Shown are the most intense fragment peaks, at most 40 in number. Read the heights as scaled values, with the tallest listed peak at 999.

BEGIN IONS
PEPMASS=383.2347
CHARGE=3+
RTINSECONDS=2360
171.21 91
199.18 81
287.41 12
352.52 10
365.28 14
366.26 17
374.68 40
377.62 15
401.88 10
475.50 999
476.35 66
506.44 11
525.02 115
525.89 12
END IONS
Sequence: VVFVFGPDK[Label:13C(6)]K[Label:13C(6)]
ID confidence: secure, 98%
Formula: C44[13C]12H86N12O13; Precursor mass error: -1.5 ppm; Explained intensity: 86%; Bonds covered: 2 of 9; Protein match: Peroxiredoxin-6 (PRDX6, P30041); Species: Homo sapiens; Order not shown by the fragments: F3-K10
Fragment assignments:
- a2, 171.21
- b2, 199.18
- y8^2+, 475.50
- y9^2+, 525.02

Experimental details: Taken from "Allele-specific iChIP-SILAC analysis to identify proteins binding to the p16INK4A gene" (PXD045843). Material from Homo sapiens was analysed. The sample: strain: HCT116; material: cells; treatment: anti-FLAG immunoprecipitation (iChIP of p16INK4A locus). Protease for the digest: trypsin. Acquisition: CID on LTQ Orbitrap Velos. The fragment scans are low resolution (about ±0.5 m/z).